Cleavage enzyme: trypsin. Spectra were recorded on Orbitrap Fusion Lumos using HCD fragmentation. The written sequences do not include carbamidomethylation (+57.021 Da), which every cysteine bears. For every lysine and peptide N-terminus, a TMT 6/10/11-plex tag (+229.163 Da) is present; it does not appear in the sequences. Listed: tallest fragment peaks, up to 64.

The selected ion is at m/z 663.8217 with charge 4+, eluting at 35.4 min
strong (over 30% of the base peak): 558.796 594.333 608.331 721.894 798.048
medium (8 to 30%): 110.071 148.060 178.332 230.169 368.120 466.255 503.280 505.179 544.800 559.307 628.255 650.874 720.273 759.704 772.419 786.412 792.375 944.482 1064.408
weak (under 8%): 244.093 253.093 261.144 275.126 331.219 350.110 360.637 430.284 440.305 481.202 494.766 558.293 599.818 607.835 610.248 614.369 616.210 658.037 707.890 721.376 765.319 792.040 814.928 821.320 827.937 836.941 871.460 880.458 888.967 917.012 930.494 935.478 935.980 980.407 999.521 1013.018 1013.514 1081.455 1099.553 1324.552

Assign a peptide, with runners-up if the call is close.
- TVETRDGQVINETSQHHDDLE, confident, 99%

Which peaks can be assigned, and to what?
H immonium 110.071, y1 148.060, cleaved tag 230.169, int(NE) 244.093, int(HD) 253.093, y2 261.144, int(HH) 275.126, b1 331.219, int(HDD) 368.120, b2 430.284, b6^2 466.255, int(HDDL) 481.202, b7^2 494.766, int(HHDD) 505.179, b8^2 558.796, b9-17^2 599.818, b9^2 608.331, y5-18 610.248, y5 628.255, b17^3 721.376, b11^2 721.894, b18^3 759.704, y6 765.319, b12^2 786.412, b19^3 798.048, b13-18^2 827.937, b13^2 836.941, b14-18^2 871.460, b14^2 880.458, b15-18^2 935.478, b15-17^2 935.980, b15^2 944.482, y8 980.407, b16^2 1013.018, b16^2 isotope 1013.514, y9 1081.455, b8-17 1099.553, y11 1324.552

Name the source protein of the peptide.
Vimentin (VIM, P08670), residues 446 to 466.

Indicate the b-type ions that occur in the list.
b1, b2, b6, b7, b8, b9, b11, b12, b13, b14, b15, b16, b17, b18 and b19.

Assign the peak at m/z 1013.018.
That peak, m/z 1013.018, is b16^2: the first 16 residues (TVETRDGQVINETSQH), charge 2+.

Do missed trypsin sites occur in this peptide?
1 left uncut: after R5.